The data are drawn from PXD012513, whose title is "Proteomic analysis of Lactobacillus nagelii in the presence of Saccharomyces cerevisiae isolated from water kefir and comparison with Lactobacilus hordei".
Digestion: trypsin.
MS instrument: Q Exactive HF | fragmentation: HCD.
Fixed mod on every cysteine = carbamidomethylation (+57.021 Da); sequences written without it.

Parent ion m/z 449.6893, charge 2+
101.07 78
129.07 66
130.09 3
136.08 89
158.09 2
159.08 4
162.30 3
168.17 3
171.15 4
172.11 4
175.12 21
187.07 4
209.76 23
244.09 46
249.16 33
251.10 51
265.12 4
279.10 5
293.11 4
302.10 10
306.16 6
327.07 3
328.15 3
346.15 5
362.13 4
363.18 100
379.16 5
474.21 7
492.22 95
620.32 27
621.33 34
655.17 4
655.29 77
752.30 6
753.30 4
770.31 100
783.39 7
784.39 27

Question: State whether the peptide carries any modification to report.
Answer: No, nothing to report.

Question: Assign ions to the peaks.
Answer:
101.07	a2
129.07	b2
136.08	Y immonium
158.09	y1-NH3
159.08	internal-AD-CO
175.12	y1
187.07	internal-AD
244.09	b3
251.10	internal-DY-CO
265.12	internal-YE-CO
279.10	internal-DY
293.11	internal-YE
306.16	y2
328.15	y5²⁺
346.15	y3-NH3
363.18	y3
474.21	y4-H2O
492.22	y4
655.29	y5
752.30	y6-H2O
770.31	y6

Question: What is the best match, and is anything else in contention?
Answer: GADYEGMR
Posterior probability: 0.99

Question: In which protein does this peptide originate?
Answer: 4-hydroxy-tetrahydrodipicolinate reductase (dapB, A0A3Q8CDB7, Liquorilactobacillus hordei), residues 194 to 201.

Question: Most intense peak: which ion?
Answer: m/z: 770.31 | Ion: y6 | Description: the last 6 residues (DYEGMR), charge 1+

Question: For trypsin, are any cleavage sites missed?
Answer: There are none.